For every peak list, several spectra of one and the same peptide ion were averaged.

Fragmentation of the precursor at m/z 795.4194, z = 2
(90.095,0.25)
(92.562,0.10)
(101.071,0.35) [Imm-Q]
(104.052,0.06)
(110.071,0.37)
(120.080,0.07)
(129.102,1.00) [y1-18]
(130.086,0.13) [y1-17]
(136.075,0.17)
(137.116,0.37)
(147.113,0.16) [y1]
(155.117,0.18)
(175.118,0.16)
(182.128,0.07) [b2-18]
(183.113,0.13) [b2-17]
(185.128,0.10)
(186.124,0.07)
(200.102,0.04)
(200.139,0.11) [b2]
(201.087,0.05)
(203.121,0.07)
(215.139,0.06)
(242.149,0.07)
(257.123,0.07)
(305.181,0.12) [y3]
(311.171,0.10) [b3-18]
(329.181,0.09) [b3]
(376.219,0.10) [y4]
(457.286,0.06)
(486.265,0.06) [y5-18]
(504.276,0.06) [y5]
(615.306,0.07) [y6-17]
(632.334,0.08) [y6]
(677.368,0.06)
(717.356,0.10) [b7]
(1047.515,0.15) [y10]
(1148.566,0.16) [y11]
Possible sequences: {"KAELTACLQQQASAK": "99%"}
Elemental formula: C66H116N20O23S; Calculated monoisotopic mass: 1588.8243 Da; Explained intensity: 56%; Protein: Probable ATP-binding protein YheS (yheS, P63389); Position in protein: 596-610; Organism: Escherichia coli

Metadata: Species sampled: Escherichia coli. Note that fragmentation was by HCD.